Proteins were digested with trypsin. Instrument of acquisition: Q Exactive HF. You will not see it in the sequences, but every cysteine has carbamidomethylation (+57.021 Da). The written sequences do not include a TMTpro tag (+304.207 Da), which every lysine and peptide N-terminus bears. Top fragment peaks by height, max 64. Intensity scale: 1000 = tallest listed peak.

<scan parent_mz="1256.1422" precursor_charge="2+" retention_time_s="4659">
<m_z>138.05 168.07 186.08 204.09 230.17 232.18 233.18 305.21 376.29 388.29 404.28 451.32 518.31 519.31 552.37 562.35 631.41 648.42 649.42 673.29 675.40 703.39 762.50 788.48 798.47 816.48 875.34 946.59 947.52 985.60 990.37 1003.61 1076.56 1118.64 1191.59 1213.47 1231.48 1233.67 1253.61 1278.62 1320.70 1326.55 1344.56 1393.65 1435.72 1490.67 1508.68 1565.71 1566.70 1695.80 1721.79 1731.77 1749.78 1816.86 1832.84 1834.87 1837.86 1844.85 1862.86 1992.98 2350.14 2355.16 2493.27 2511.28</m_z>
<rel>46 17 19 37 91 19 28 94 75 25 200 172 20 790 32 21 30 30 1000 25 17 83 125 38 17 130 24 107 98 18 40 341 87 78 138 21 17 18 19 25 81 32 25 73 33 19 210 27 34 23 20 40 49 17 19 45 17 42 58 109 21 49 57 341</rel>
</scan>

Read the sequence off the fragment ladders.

The precursor is at m/z 1256.1422, its charge is 2+, and its neutral mass is 2510.270 Da.

y ladder, read from the C-terminal end, beginning with water plus a proton (19.018):
y1 451.32: +432.30 = K(+304.21)
y2 552.37: +101.05 = T
y3 649.42: +97.05 = P
y4 762.50: +113.08 = L/I
y6 946.59: +184.09 = maybe P + S; order not shown
y7 1003.61: +57.02 = G
y8 1118.64: +115.03 = D
y9 1233.67: +115.03 = D
y10 1320.70: +87.03 = S
y11 1435.72: +115.02 = D
y13 1695.80: +260.08 = maybe E + M; order not shown
y(n) 1992.98: +297.18 = residues left unassigned
Subtract the last y ion from the whole peptide (MH+): 518.30 = maybe D + V, after taking off the terminal +304.21; order not shown

b-ion ladder, read starting at the N-terminus, from a single proton (1.007):
b1 404.28: +403.27 = V with the terminal +304.21
b2 519.31: +115.03 = D
b4 703.39: +184.08 = maybe P + S; order not shown
b5 816.48: +113.09 = L/I
b6 947.52: +131.04 = M
b7 1076.56: +129.04 = E
b8 1191.59: +115.03 = D
b9 1278.62: +87.03 = S
b10 1393.65: +115.03 = D
b11 1508.68: +115.03 = D
b(n) 1749.78: +241.10 = residues left unassigned
b(n) 1862.86: +113.08 = L/I
Step from the last b ion to MH+ less water: 630.41 = residues left unassigned

Together the steps give VD[184.08]LMEDSDDG[184.09]LPTK, with each open stretch written as its mass. Any L could be I.

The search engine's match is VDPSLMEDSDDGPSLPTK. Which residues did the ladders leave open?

PS accounts for the 184.08 gap (calc. 184.085).
PS accounts for the 184.09 gap (calc. 184.085).
Total: 2510.271 Da calculated, 2510.270 Da from the precursor.

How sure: 0.99
Peak labels:
451.32 y(1)
552.37 y(2)
649.42 y(3)
762.50 y(4)
946.59 y(6)
1003.61 y(7)
1118.64 y(8)
1233.67 y(9)
1320.70 y(10)
1435.72 y(11)
1695.80 y(13)
1992.98 y(16)
404.28 b(1)
519.31 b(2)
703.39 b(4)
816.48 b(5)
947.52 b(6)
1076.56 b(7)
1191.59 b(8)
1278.62 b(9)
1393.65 b(10)
1508.68 b(11)
1749.78 b(14)
1862.86 b(15)
631.41 y(3)-H2O
985.60 y(7)-H2O
798.47 b(5)-H2O
1490.67 b(11)-H2O
1731.77 b(14)-H2O
1844.85 b(15)-H2O
376.29 a(1)
675.40 a(4)
788.48 a(5)
1721.79 a(14)
1834.87 a(15)
2511.28 p
673.29 PSLMED internal
305.21 cleaved tag